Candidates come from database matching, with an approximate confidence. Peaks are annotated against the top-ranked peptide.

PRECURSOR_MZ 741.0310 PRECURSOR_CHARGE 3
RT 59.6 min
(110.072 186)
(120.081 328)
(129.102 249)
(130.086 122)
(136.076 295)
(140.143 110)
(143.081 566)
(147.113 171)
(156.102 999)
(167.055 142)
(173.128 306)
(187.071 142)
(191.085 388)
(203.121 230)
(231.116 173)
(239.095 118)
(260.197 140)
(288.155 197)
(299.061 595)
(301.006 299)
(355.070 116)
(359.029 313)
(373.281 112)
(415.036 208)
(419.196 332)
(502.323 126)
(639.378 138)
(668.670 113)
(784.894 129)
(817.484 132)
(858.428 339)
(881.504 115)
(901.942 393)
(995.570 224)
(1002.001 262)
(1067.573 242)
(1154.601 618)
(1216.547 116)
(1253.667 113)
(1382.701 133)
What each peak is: 147.113 is y1 +K; 260.197 is y2 +L; 373.281 is y3 +I; 502.323 is y4 +E; 639.378 is y5 +H; 881.504 is y7 +EL; 1067.573 is y9 +GE; 1154.601 is y10 +S; 1253.667 is y11 +V; 784.894 is y14^2+ +GEE; 858.428 is y15^2+ +F; 901.942 is y16^2+ +S; 1002.001 is y17^2+ +K(lac); 419.196 is b3 +SMK(lac); 129.102 is y1-H2O; 130.086 is y1-NH3; 191.085 is a2; 187.071 is int. GE; 288.155 is int. K(lac)S; 110.072 is imm(H); 120.081 is imm(F)
Best match: SMK(lac)SFGEEVSGEELHEILK, probability 0.90
Modifications: lactylation on K3
Molecular formula: C96H153N23O35S
Monoisotopic mass: 2220.0620 Da
Precursor error: +4.1 ppm
Intensity explained: 48%
Backbone bonds with an ion: 13 of 18
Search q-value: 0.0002
Precursor neutral mass: 2220.071 Da
Residues whose order the peaks leave open: S1-M2, G6-E8, G11-E12, E13-L14

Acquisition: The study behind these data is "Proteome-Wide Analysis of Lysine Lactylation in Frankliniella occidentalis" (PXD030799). The sample material stems from Frankliniella sp. BIOUG14947-G11. Enzyme used for proteolysis: trypsin. The mass spectrometer used was Q Exactive HF, with HCD as the fragmentation method.